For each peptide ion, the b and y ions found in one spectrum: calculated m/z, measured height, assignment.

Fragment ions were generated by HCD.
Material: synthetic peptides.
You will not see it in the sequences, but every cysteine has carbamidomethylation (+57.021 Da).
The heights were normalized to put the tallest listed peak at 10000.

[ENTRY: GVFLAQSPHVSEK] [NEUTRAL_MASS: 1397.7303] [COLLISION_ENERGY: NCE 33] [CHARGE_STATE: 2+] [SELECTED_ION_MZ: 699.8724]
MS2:
147.113 <2671> = y1; 157.097 <1830> = b2; 276.155 <475> = y2; 304.166 <10000> = b3; 363.187 <2622> = y3; 417.250 <1412> = b4; 456.233 <579> = y8++; 462.256 <1508> = y4
488.287 <960> = b5; 491.751 <887> = y9++; 548.293 <694> = y10++; 599.315 <1676> = y5; 621.828 <1284> = y11++; 696.367 <5166> = y6; 783.400 <4485> = y7; 911.458 <3081> = y8
982.495 <7412> = y9; 1036.557 <633> = b10; 1095.579 <1882> = y10; 1242.648 <794> = y11

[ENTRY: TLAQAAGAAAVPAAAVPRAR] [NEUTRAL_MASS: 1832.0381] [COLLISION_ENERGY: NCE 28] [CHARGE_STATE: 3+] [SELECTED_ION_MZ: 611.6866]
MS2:
175.119 <129> = y1; 215.139 <3103> = b2; 286.176 <1172> = b3; 414.235 <867> = b4; 454.775 <1296> = y9++; 485.272 <978> = b5; 499.310 <122> = y4; 504.309 <597> = y10++
539.828 <1699> = y11++; 556.309 <615> = b6; 575.346 <3022> = y12++; 610.865 <1913> = y13++; 613.330 <165> = b7; 639.375 <9897> = y14++; 674.894 <10000> = y15++; 684.367 <101> = b8
710.413 <9189> = y16++; 774.442 <3071> = y17++; 809.960 <5088> = y18++; 908.542 <770> = y9

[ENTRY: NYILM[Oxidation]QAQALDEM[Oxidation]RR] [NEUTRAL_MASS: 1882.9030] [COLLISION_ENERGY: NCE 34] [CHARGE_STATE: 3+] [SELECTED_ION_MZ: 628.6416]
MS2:
175.119 <3926> = y1; 278.114 <9238> = b2; 304.153 <807> = y4++; 331.220 <307> = y2; 391.198 <6074> = b3; 478.255 <630> = y3; 517.756 <765> = y8++; 553.275 <1521> = y9++
607.298 <2457> = y4; 617.304 <4043> = y10++; 651.317 <372> = b5; 690.822 <4851> = y11++; 747.364 <10000> = y12++; 803.906 <5308> = y13++; 835.409 <457> = y6; 885.437 <414> = y14++

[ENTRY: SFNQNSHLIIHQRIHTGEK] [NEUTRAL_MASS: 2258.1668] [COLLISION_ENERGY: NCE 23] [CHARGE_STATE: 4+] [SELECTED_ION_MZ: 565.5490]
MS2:
147.113 <114> = y1; 235.108 <981> = b2; 349.151 <61> = b3; 406.895 <51> = y10+++; 477.209 <60> = b4; 527.971 <121> = y13+++; 553.297 <202> = y9++; 594.996 <488> = y15+++
609.839 <176> = y10++; 637.682 <608> = y16+++; 666.381 <117> = y11++; 675.696 <10000> = y17+++; 678.284 <68> = b6; 705.028 <139> = b18+++; 722.923 <143> = y12++; 724.719 <368> = y18+++
891.990 <159> = y15++

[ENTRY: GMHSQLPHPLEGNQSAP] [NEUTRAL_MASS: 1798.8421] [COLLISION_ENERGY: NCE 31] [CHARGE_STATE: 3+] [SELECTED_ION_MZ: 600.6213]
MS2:
116.071 <10000> = y1; 187.108 <1350> = y2; 326.128 <1614> = b3; 327.655 <193> = b6++; 376.181 <89> = b7++; 413.160 <525> = b4; 444.711 <734> = b8++; 493.237 <275> = b9++
541.219 <892> = b5; 549.779 <1139> = b10++; 614.301 <2759> = b11++; 642.811 <2069> = b12++; 654.303 <2031> = b6; 699.833 <4263> = b13++; 751.356 <235> = b7; 763.862 <2053> = b14++
807.378 <1169> = b15++; 842.897 <853> = b16++; 888.414 <1759> = b8; 985.467 <88> = b9; 1098.551 <321> = b10; 1227.594 <158> = b11; 1398.658 <287> = b13; 1526.717 <84> = b14

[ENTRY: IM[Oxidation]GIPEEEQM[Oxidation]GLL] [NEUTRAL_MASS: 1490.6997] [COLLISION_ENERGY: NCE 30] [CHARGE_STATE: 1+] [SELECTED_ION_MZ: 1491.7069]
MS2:
261.127 <1565> = b2; 318.148 <3489> = b3; 431.232 <2268> = b4; 449.243 <430> = y4; 577.301 <1328> = y5; 786.370 <764> = b7; 835.387 <359> = y7; 915.413 <523> = b8
1043.471 <2581> = b9; 1061.482 <10000> = y9; 1190.507 <646> = b10; 1247.528 <528> = b11; 1360.612 <515> = b12

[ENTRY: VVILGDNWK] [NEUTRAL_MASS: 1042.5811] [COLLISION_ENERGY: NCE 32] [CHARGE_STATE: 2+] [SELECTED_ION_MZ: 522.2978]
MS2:
147.113 <191> = y1; 199.144 <7500> = b2; 312.228 <1780> = b3; 333.192 <933> = y2; 366.687 <68> = y6++; 423.229 <90> = y7++; 425.312 <81> = b4; 447.235 <1373> = y3
562.262 <549> = y4; 619.283 <7764> = y5; 732.367 <7720> = y6; 845.452 <10000> = y7; 944.520 <966> = y8